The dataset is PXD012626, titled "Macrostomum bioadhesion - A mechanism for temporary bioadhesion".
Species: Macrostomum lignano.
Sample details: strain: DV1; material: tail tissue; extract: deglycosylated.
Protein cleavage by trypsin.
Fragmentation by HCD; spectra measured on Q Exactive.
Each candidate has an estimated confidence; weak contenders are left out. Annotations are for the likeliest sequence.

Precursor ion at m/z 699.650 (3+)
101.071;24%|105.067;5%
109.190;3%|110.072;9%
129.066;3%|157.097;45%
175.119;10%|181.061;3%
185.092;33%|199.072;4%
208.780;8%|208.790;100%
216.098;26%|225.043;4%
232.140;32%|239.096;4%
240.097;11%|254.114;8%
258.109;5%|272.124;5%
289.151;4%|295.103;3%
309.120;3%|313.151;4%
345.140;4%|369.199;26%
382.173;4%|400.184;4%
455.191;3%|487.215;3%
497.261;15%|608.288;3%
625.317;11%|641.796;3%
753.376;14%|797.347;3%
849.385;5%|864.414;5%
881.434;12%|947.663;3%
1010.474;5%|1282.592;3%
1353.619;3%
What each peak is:
m/z 175.119: y1 +R
m/z 232.140: y2 +G
m/z 369.199: y3 +H
m/z 497.261: y4 +Q
m/z 625.317: y5 +Q
m/z 753.376: y6 +Q
m/z 881.434: y7 +Q
m/z 1010.474: y8 +E
m/z 1282.592: y11 +GSQ
m/z 641.796: y11++
m/z 1353.619: y12 +A
m/z 849.385: y15++ +SQE
m/z 185.092: b2 +SP
m/z 272.124: b3 +S
m/z 400.184: b4 +Q
m/z 487.215: b5 +S
m/z 608.288: y5-NH3
m/z 864.414: y7-NH3
m/z 254.114: b3-H2O
m/z 382.173: b4-H2O
m/z 797.347: b8-H2O
m/z 157.097: a2
m/z 129.066: internal AG
m/z 216.098: internal SQ
m/z 240.097: internal QE-H2O
m/z 258.109: internal QE
m/z 313.151: internal PSQ
m/z 345.140: internal SQE
m/z 101.071: immonium Q
m/z 110.072: immonium H
ID: SPSQSQEAGSQEQQQQHGR [secure]
Modifications: none
Chemical formula: C81H129N31O35
Share of listed intensity explained: 70%
Protein: Uncharacterized protein (BOX15_Mlig016710g1, A0A267DQ68)
Species: Macrostomum lignano
Order not shown by the fragments: S1-P2, Q6-E7, G9-Q11